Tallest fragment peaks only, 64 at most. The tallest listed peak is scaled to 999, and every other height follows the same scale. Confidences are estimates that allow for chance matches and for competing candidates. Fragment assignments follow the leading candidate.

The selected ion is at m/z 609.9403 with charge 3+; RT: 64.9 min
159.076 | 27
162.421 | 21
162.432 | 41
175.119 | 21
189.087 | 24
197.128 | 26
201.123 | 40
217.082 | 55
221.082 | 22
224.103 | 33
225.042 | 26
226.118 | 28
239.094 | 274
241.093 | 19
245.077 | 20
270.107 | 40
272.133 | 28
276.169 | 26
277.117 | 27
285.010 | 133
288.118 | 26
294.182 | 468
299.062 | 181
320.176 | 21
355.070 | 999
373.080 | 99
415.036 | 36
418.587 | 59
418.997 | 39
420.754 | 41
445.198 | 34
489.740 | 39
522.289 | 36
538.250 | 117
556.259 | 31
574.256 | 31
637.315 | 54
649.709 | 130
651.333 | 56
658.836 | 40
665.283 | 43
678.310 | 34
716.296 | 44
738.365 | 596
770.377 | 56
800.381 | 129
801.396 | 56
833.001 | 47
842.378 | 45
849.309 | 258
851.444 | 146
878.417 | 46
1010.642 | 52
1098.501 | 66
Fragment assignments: y2 = 294.18, y4 = 538.25, y5 = 651.33, y6 = 738.37, y7 = 851.44, b7 = 849.31, y2-H2O = 276.17
Best hit: M(+15.99)DKNNDDQISLDEFK, 90%
Monoisotopic mass: 1826.7993 Da; Precursor error: -0.1 ppm; Matched intensity: 33%; Protein: Visinin-like protein 1 (LOC113117716, A0A6P6R9G7); Residues: 158-172; Residues the ladder does not order: M1-D7, D12-E13, F14-K15

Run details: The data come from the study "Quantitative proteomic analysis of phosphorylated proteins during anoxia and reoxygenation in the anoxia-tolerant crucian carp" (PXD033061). The sample material stems from Carassius carassius. Sample conditions: material: brain; extract: phosphopeptides (TiO2 enrichment). Peptides were generated by digestion with trypsin. Acquired on Q Exactive.